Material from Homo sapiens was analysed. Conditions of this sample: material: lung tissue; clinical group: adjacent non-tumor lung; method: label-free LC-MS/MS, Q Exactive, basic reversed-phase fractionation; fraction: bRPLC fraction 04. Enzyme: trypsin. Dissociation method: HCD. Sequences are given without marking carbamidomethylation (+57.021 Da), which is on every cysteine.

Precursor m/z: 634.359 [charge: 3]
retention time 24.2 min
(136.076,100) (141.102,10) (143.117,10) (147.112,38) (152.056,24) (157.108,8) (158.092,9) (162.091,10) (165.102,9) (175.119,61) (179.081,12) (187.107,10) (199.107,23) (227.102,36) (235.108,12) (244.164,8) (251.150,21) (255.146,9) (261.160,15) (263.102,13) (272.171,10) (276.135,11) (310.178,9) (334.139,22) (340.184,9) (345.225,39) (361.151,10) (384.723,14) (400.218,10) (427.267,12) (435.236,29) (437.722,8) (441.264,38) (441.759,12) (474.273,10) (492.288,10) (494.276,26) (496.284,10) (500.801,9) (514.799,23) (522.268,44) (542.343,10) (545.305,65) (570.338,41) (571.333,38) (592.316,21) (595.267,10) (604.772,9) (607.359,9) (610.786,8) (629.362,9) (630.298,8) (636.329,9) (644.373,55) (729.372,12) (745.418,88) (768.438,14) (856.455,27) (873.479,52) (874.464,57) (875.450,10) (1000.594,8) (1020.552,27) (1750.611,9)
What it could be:
- RKKEPELFQTVAEGLR	99%
Mods: none
Elemental formula: C84H141N25O25
Calculated monoisotopic mass: 1900.0530 Da
Backbone bonds with an ion: 10 of 15
Measured neutral mass: 1900.055 Da
Residues whose order the peaks leave open: R1-E4, P5-E6, G14-L15
Marked peaks:
* 175.119 = y1
* 345.225 = y3
* 474.273 = y4
* 545.305 = y5
* 644.373 = y6
* 745.418 = y7
* 873.479 = y8
* 1020.552 = y9
* 542.343 = b4
* 768.438 = b6
* 384.723 = b6 2+
* 441.264 = b7 2+
* 514.799 = b8 2+
* 157.108 = y1-H2O
* 158.092 = y1-NH3
* 856.455 = y8-NH3
* 400.218 = int(QTVA)